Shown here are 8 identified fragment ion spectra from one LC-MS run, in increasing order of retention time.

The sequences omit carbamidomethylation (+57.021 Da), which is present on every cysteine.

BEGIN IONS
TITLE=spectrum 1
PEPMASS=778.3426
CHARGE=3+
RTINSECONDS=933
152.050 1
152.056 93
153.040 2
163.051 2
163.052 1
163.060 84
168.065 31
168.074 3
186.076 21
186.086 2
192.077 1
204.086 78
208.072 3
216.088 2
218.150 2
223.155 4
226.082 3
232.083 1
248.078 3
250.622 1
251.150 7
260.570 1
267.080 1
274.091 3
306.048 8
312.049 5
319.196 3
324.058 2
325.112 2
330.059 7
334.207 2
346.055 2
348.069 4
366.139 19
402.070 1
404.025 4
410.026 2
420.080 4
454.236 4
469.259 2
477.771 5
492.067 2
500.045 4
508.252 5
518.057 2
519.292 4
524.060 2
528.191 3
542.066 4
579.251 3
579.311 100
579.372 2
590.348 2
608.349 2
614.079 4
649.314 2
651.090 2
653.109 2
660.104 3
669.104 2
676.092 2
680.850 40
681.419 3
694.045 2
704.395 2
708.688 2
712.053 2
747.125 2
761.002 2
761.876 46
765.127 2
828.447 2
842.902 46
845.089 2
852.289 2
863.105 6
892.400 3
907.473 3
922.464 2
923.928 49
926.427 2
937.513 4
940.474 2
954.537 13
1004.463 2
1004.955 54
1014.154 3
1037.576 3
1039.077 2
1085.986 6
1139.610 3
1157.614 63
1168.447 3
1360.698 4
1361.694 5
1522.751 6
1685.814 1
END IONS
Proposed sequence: HLN[+1378.4757]GTITAK
Match probability: 90%
Fragment matches:
ion	m/z
y2 +AK	218.15
y3 +T	319.20
y6 +GTI	590.35
y7 +N	704.40
b2 +HL	251.15
a2	223.16
HexNAc-2H2O	168.07
HexNAc-H2O	186.08
HexNAc	204.09
HexHexNAc	366.14
Y2 3+	454.24
Y0 2+	477.77
Y3 3+	508.25
Hex2HexNAc	528.19
Y1 2+	579.31
Y2 2+	680.85
Y3 2+	761.88
Y4 2+	842.90
Y5 2+	923.93
Y0	954.54
Y1	1157.61
Y2	1360.70
Y3	1522.75
Y2 13C	1361.69

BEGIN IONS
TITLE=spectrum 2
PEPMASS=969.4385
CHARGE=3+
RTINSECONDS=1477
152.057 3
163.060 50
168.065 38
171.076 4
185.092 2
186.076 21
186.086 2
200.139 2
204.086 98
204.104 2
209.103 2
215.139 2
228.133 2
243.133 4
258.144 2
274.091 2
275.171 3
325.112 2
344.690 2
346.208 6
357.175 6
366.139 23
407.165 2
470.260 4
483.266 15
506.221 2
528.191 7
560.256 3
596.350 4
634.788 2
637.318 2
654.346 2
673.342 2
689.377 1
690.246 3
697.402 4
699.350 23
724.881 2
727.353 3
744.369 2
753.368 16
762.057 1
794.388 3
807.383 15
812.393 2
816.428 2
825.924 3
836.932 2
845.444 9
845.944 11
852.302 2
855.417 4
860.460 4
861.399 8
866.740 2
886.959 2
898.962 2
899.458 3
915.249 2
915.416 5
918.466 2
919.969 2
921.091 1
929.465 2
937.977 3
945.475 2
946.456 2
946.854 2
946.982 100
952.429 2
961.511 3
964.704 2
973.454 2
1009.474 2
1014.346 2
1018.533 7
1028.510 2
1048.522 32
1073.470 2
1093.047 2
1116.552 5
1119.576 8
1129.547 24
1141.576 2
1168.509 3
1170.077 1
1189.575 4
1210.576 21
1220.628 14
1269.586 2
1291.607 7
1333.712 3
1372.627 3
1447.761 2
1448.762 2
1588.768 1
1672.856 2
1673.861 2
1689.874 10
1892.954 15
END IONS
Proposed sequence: LEN[+1216.4229]ITTGTYTIHAQK
Match probability: 90%
Fragment matches:
ion	m/z
y2 +QK	275.17
y3 +A	346.21
y4 +H	483.27
y5 +I	596.35
y6 +T	697.40
y7 +Y	860.46
y8 +T	961.51
y9 +G	1018.53
y10 +T	1119.58
y11 +T	1220.63
y12 +I	1333.71
y13 +N	1447.76
b2 +LE	243.13
b3 +N	357.18
b4 +I	470.26
y2-NH3	258.14
b6-H2O	654.35
b13-H2O 2+	699.35
a2	215.14
HexNAc-2H2O	168.07
HexNAc-H2O	186.08
HexNAc	204.09
HexHexNAc	366.14
Hex2HexNAc	528.19
Y3 3+	753.37
Y4 3+	807.38
Y0 2+	845.44
Y5 3+	861.40
Y1 2+	946.98
Y2 2+	1048.52
Y3 2+	1129.55
Y4 2+	1210.58
Y5 2+	1291.61
Y0	1689.87
Y1	1892.95
int NI-CO	200.14
int HA	209.10
int NI	228.13
Y0 2+ 13C	845.94
y13 13C	1448.76

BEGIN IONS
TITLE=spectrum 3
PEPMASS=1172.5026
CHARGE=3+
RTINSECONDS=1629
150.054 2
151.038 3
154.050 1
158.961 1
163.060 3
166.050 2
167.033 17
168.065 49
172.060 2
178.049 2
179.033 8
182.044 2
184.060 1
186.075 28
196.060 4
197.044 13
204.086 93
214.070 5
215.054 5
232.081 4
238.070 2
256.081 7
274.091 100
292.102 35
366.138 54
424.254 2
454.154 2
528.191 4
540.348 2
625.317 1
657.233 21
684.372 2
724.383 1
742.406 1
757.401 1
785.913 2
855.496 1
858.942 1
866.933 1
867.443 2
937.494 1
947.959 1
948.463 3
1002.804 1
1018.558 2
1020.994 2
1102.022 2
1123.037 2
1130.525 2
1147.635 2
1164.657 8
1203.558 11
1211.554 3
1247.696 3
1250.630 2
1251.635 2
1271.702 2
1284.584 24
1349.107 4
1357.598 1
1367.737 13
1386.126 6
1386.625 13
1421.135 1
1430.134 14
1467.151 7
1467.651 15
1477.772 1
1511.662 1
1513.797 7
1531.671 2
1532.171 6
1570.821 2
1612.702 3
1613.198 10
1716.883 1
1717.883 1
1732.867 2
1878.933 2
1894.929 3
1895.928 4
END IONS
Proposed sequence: KVVN[+2350.8304]VSDLYK
Match probability: 90%
Fragment matches:
ion	m/z
y5	625.32
y6 +V	724.38
y8 +VN	937.49
b5	540.35
b7 +SD	742.41
b8 +L	855.50
b9 +Y	1018.56
b4-NH3	424.25
HexNAc-2H2O	168.07
HexNAc-H2O	186.08
HexNAc	204.09
NeuAc-H2O	274.09
NeuAc	292.10
HexHexNAc	366.14
Hex2HexNAc	528.19
HexHexNAcNeuAc	657.23
Y1 2+	684.37
Y1+Fuc 2+	757.40
Y2 2+	785.91
Y2+Fuc 2+	858.94
Y3 2+	866.93
Y4 2+	947.96
Y0	1164.66
Y1	1367.74
Y1+Fuc	1513.80
Y2	1570.82
Y2+Fuc	1716.88
Y3	1732.87
Y4	1894.93
Y4 2+ 13C	948.46
Y2+Fuc 13C	1717.88
Y4 13C	1895.93

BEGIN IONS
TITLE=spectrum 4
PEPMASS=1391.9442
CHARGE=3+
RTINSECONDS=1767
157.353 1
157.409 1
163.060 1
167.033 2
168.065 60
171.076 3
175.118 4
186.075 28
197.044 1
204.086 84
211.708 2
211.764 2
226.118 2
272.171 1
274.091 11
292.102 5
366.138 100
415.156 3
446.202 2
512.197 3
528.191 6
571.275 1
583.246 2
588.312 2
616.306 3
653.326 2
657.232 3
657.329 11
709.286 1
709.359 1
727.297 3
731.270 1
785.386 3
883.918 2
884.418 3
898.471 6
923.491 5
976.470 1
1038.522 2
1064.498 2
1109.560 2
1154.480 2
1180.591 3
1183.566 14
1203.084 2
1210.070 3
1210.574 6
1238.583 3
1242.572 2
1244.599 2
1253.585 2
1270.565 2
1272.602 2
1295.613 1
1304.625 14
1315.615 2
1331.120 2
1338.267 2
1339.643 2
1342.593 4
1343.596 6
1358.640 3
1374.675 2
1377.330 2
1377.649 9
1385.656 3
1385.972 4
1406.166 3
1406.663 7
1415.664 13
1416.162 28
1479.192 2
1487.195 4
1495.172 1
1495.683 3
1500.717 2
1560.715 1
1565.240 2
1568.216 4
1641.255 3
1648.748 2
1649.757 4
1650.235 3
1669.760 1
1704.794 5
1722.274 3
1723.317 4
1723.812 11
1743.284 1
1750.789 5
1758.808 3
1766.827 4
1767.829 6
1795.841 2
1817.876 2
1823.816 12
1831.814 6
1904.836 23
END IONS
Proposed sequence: GNTTTLISENGHAADTLTATNFR plus an N-glycan near 1769 Da; its composition is open
Match probability: 90%
Fragment matches:
ion	m/z
y1 +R	175.12
y6	709.36
y8 +TL	923.49
y9 +D	1038.52
y10 +A	1109.56
y11 +A	1180.59
y13 +GH	1374.68
y16 +SEN	1704.79
y17 +I	1817.88
b6-NH3	571.28
b20-H2O 2+	976.47
HexNAc-2H2O	168.07
HexNAc-H2O	186.08
HexNAc	204.09
HexHexNAc	366.14
HexHexNAcFuc	512.20
Hex2HexNAc	528.19
Y0 2+	1203.08
Y1 2+	1304.63
Y1+Fuc 2+	1377.65
Y2 2+	1406.17
Y2+Fuc 2+	1479.19
Y3 2+	1487.20
Y4 2+	1568.22
Y2 2+ 13C	1406.66

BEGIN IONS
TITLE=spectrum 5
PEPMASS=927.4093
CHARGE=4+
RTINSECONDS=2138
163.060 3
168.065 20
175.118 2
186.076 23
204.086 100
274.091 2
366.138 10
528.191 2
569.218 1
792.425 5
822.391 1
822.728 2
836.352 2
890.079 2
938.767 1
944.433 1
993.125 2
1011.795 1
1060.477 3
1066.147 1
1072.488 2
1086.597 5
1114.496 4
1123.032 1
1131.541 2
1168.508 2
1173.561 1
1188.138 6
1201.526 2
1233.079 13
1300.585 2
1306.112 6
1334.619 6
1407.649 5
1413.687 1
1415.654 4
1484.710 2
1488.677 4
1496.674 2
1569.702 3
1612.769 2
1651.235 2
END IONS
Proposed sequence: TN[+1444.5339]STFVQALVEHVKEECDR
Match probability: 90%
Fragment matches:
ion	m/z
y1 +R	175.12
y6	836.35
y8 +HV	1072.49
y9 +E	1201.53
y10 +V	1300.59
y11 +L	1413.69
y12 +A	1484.71
y13 +Q	1612.77
b11-NH3	1173.56
HexNAc-2H2O	168.07
HexNAc-H2O	186.08
HexNAc	204.09
HexHexNAc	366.14
Hex2HexNAc	528.19
Y1 3+	822.39
Y2 3+	890.08
Y2+Fuc 3+	938.77
Y0 2+	1131.54
Y1 2+	1233.08
Y1+Fuc 2+	1306.11
Y2 2+	1334.62
Y2+Fuc 2+	1407.65
Y3 2+	1415.65
Y4 2+	1496.67
Y1 3+ 13C	822.73

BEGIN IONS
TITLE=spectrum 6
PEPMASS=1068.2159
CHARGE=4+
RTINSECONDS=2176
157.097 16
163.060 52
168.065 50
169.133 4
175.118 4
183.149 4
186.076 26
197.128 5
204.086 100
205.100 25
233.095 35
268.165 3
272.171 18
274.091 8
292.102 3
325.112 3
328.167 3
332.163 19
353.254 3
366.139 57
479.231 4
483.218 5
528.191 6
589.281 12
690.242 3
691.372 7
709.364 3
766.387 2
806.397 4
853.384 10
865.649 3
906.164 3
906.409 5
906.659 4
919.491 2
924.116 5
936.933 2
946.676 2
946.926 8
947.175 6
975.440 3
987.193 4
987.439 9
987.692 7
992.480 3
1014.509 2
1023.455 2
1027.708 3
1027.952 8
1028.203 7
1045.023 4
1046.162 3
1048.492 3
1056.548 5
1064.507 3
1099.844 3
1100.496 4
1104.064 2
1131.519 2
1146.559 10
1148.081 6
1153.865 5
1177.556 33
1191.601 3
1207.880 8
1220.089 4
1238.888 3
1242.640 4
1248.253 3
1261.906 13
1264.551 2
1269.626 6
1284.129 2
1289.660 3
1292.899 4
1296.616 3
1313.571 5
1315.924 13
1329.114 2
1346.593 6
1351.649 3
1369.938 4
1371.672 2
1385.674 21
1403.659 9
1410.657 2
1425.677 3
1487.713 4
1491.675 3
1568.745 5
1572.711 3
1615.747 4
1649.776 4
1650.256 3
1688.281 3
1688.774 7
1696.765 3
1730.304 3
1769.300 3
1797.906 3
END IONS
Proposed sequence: TMVFPVMYLNESVHIDKETASR carrying about 1703 Da of N-glycan of unsettled composition
Match probability: 90%
Fragment matches:
ion	m/z
y1 +R	175.12
y6	691.37
y8 +ID	919.49
y9 +H	1056.55
y11 +SV	1242.64
y12 +E	1371.67
y18 2+	1045.02
b2 +TM	233.10
b3 +V	332.16
b4 +F	479.23
b7 +PVM	806.40
a2	205.10
HexNAc-2H2O	168.07
HexNAc-H2O	186.08
HexNAc	204.09
HexHexNAc	366.14
Hex2HexNAc	528.19
Y5 4+	865.65
Y1 3+	924.12
Y4 3+	1099.84
Y5 3+	1153.87
Y0 2+	1284.13
Y1 2+	1385.67
Y5 2+	1730.30
int PV-CO	169.13
int PV	197.13
int PVM	328.17

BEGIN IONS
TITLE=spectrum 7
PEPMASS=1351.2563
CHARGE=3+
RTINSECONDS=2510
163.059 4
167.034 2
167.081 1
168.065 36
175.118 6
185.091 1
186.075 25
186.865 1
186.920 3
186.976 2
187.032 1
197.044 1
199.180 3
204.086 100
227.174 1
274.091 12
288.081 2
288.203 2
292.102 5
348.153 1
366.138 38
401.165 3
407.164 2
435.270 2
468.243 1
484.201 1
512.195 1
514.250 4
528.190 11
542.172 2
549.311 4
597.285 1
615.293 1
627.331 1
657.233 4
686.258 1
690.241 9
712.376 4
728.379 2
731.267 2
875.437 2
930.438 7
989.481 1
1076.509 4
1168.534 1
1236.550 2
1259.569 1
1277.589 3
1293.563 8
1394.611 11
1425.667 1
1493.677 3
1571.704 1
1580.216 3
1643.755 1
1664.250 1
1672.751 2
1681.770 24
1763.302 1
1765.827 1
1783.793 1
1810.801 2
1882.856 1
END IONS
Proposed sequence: LLDGDLTSDPSYFQNVTGCSNYYNFLR, glycosylated (about 892 Da of glycan, composition uncertain)
Match probability: 90%
Fragment matches:
ion	m/z
y1 +R	175.12
y2 +L	288.20
y3 +F	435.27
y4 +N	549.31
y5 +Y	712.38
y6 +Y	875.44
y7 +N	989.48
y8 +S	1076.51
y9 +C	1236.55
y10 +G	1293.56
y11 +T	1394.61
y12 +V	1493.68
y15 +FQN	1882.86
b2 +LL	227.17
b5 +DGD	514.25
b6 +L	627.33
b7 +T	728.38
b9 +SD	930.44
b12 +PSY	1277.59
b16	1765.83
b12-H2O	1259.57
a2	199.18
HexNAc-2H2O	168.07
HexNAc-H2O	186.08
HexNAc	204.09
HexHexNAc	366.14
Hex2HexNAc	528.19
Y0 2+	1580.22
Y1 2+	1681.77
int PS-H2O	167.08
int PS	185.09
int DGD	288.08
int PSY	348.15
int LDGD	401.17

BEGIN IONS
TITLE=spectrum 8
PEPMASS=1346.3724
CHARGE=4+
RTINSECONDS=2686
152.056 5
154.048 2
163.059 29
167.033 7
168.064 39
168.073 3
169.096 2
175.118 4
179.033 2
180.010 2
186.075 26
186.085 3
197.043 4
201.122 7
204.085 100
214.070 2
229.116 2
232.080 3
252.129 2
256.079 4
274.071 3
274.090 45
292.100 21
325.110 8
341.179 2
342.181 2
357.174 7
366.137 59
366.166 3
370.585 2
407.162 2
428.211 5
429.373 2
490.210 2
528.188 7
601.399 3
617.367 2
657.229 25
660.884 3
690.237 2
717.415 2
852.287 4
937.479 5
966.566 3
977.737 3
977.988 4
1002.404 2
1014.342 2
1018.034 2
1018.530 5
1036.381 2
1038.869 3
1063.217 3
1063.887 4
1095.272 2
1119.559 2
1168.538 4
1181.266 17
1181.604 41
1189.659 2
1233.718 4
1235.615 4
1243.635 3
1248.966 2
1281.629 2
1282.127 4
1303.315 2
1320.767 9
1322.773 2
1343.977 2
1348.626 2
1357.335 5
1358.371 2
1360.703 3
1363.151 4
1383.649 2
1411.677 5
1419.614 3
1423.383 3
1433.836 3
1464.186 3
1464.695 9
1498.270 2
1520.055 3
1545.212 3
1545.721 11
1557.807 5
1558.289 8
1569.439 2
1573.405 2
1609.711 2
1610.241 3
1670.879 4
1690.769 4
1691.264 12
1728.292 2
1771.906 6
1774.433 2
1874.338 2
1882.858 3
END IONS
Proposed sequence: DLQAPLGQSFSCSN[+2042.7196]SSIILSPAVHLDLLSLR as its M+1 isotope
Match probability: 90%
Fragment matches:
ion	m/z
y1 +R	175.12
y5	601.40
y8 +HLD	966.57
y11 +PAV	1233.72
y11 2+	617.37
y12 +S	1320.77
y12 2+	660.88
y13 +L	1433.84
y13 2+	717.42
b2 +DL	229.12
b3 +Q	357.17
b4 +A	428.21
a2	201.12
HexNAc-2H2O	168.06
HexNAc-H2O	186.08
HexNAc	204.09
NeuAc-H2O	274.09
NeuAc	292.10
HexHexNAc	366.14
Hex2HexNAc	528.19
HexHexNAcNeuAc	657.23
Y1 3+	1181.27
Y2 3+	1248.97
int AP	169.10
int GQ	186.09
Y1 3+ 13C	1181.60

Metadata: The protein sample was treated with trypsin for digestion. Fragmentation was carried out by HCD.